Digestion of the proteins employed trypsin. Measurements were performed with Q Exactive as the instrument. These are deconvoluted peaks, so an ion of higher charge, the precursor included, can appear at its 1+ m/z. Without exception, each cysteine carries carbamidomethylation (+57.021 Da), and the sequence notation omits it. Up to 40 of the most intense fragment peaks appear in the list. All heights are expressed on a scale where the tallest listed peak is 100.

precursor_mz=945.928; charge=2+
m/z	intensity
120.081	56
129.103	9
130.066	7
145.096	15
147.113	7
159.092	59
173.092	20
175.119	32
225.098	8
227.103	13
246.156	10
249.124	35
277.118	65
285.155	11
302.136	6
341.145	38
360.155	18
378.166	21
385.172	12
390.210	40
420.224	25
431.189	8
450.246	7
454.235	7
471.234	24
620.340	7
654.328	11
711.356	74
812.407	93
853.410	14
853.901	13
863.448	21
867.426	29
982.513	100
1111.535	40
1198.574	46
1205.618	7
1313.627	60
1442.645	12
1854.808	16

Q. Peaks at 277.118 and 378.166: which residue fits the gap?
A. The interval measures 101.048 and matches threonine (T), residue mass 101.048.

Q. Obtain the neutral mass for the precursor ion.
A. M = (m/z − 1.00728) × 2 = 1889.841 Da.

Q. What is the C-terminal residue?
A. Arginine, i.e. R.

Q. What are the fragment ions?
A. 120.08 = imm F, 145.10 = internal TA-CO, 173.09 = internal TA, 175.12 = y1, 249.12 = a2, 277.12 = b2, 302.14 = internal ETA, 360.16 = b3-H2O, 378.17 = b3, 431.19 = b4-H2O, 450.25 = y3, 454.24 = y8-H2O++, 654.33 = y5, 711.36 = y6, 812.41 = y7, 982.51 = y9, 1111.54 = y10, 1198.57 = y11, 1313.63 = y12, 1442.65 = y13

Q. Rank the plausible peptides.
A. FETAEDSEGLTGGFQFR (99%)

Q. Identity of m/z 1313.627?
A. m/z 1313.627 corresponds to y12, i.e. the last 12 residues (DSEGLTGGFQFR), charge 1+.

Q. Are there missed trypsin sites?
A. The peptide contains none.

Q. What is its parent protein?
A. Uncharacterized protein (Tb10.61.1260, Q387Y6), residues 214 to 230 (not unique: other genes encoding it, 1).

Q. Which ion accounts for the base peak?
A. Identity of m/z 982.513: y9 - the last 9 residues (GLTGGFQFR), charge 1+.